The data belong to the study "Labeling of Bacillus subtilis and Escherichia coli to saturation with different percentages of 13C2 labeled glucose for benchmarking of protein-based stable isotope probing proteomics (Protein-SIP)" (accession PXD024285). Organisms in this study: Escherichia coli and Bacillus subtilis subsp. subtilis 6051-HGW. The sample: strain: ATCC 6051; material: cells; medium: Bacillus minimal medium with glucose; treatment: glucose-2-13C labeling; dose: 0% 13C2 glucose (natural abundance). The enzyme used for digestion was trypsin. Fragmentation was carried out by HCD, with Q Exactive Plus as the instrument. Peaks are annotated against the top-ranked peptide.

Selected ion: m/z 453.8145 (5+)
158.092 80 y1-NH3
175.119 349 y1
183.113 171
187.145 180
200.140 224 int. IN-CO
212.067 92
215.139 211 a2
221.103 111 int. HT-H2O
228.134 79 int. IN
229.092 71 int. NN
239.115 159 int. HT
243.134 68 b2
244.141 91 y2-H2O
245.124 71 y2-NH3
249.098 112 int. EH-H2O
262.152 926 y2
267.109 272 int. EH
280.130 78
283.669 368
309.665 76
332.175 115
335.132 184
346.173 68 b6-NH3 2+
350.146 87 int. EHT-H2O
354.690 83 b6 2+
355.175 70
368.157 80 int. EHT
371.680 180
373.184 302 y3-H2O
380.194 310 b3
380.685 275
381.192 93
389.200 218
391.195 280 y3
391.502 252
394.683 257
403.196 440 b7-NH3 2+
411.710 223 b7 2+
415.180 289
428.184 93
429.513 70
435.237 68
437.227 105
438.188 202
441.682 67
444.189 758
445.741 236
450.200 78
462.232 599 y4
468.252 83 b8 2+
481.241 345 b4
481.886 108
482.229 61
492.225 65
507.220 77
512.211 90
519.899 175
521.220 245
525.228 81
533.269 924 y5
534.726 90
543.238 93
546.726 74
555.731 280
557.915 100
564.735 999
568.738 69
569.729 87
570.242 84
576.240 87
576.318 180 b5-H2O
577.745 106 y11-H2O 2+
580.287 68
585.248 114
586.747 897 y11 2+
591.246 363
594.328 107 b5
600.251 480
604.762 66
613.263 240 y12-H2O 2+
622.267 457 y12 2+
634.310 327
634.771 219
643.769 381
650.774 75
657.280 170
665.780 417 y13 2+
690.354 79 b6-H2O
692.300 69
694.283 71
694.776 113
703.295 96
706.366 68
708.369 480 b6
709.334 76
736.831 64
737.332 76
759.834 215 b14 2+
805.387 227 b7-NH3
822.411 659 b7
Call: LEHTINNLSASGENLTAAESR with a calcium ion in place of two protons (+37.947 Da); the site is not settled
ID confidence: high
Protein: Flagellin (hag, P02968)
Protein positions: 242-262
Protein's organism: Bacillus subtilis
Measured neutral mass: 2264.036 Da